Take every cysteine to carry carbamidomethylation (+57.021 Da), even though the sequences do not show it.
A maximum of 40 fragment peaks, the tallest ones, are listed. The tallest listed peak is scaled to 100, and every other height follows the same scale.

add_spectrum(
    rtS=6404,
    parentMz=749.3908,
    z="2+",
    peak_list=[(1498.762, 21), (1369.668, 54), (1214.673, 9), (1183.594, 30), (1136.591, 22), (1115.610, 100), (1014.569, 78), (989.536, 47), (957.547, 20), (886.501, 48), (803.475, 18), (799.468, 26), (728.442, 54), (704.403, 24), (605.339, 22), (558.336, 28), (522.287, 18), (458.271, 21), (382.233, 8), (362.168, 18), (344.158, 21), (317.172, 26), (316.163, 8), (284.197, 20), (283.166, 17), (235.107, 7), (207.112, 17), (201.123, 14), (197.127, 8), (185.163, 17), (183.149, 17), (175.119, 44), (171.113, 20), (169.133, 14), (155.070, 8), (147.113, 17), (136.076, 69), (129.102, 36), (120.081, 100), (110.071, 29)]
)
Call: [+42.0106]-ATFFGEVVFPVSR
Certainty: near certain, 99%
Competing matches: none in contention
Mass error: +0.5 ppm
Share of listed intensity explained: 29%
Bonds covered: 7 of 12
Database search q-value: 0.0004
Taxon: Apis mellifera
Precursor neutral mass: 1496.767 Da
Order taken from the database: A1-F3, G5-E6, P10-S12
Peaks accounted for: y1 (175.12); y4 (458.27); y5 (605.34); y6 (704.40); y7 (803.48); y9 (989.54); y10 (1136.59); b3 (362.17); b3-18 (344.16); F immonium (120.08)

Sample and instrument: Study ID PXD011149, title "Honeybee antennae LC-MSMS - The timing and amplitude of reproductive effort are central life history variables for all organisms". The biological material was derived from Apis mellifera. Nurse bee antennae homogenized in liquid nitrogen, urea/thiourea/CHAPS lysis, trypsin digestion, high pH reversed-phase fractionation into 7 fractions; nano-LC-MS/MS on Q Exactive HF with EASY-nLC 1200; label-free quantification in PEAKS. The protease used was trypsin.